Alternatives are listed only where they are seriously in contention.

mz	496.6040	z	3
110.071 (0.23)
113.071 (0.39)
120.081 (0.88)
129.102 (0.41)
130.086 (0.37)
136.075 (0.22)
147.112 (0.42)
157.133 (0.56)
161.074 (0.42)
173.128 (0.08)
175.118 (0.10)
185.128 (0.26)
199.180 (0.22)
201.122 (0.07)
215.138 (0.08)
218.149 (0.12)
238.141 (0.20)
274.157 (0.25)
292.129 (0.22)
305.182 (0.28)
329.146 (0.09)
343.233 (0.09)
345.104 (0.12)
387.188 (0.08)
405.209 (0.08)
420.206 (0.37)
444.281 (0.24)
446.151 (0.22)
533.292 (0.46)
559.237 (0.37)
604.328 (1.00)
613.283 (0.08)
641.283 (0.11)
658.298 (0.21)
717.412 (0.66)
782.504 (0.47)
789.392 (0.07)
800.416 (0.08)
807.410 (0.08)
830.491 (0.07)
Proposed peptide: ITDNDVLIAIDSAK
Posterior probability: 0.99
Molecular formula: C64H110N16O24 | Theoretical neutral mass: 1486.7879 Da | Mass error: +1.5 ppm | Intensity explained: 59% | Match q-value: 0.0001 | Stretches of unproven order: I1-T2, D3-D5
Annotated peaks:
mz,ion
129.102,y1-H2O
130.086,y1-NH3
147.112,y1
157.133,int. IA-CO
185.128,int. IA
201.122,y2-NH3
215.138,b2
218.149,y2
305.182,y3
329.146,int. NDV
345.104,int. DND
387.188,int. AIDS
420.206,y4
446.151,int. TDND
533.292,y5
559.237,b5
604.328,y6
641.283,b6-NH3
658.298,b6
717.412,y7
830.491,y8

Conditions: Proteins were cut into peptides with trypsin. Data acquired on Q Exactive Plus.